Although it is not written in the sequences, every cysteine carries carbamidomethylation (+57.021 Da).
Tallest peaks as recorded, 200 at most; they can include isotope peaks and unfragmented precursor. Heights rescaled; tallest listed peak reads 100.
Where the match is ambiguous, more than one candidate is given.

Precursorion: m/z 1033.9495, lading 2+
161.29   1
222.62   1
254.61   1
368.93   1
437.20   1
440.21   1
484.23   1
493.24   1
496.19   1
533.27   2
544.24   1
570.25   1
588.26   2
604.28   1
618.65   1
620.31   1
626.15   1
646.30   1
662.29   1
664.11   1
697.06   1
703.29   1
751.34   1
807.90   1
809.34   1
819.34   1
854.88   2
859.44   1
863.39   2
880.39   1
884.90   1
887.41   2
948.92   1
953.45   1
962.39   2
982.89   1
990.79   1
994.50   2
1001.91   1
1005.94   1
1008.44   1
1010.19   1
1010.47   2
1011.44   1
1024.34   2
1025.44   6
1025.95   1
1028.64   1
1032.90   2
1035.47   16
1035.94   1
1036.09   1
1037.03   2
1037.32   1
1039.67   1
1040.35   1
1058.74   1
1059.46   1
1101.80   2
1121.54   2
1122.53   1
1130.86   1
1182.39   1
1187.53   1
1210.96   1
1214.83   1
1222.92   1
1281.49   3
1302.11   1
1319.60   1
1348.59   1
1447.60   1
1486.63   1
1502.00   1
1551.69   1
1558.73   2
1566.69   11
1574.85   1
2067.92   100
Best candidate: GDQTVSDNELQEMSNQGSK (very likely, 90%)
Formula: C80H131N25O37S | Theoretical neutral mass: 2065.8858 Da | Precursor error: -0.7 ppm | Species: Homo sapiens | Observed mass: 2065.884 Da
Labelled peaks: y5 = 533.27; b6-H2O = 570.25; b6 = 588.26; y6 = 620.31; b7 = 703.29; y7 = 751.34; y8 = 880.39; y9 = 1008.44; precursor-NH3 2+ = 1025.44; b10 = 1059.46; y10 = 1121.54; b11 = 1187.53; b13 = 1447.60; y14 = 1566.69

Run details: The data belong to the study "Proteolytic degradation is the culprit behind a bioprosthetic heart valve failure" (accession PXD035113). Organism of origin: Homo sapiens. Proteins were cut into peptides with trypsin. The instrument was maXis.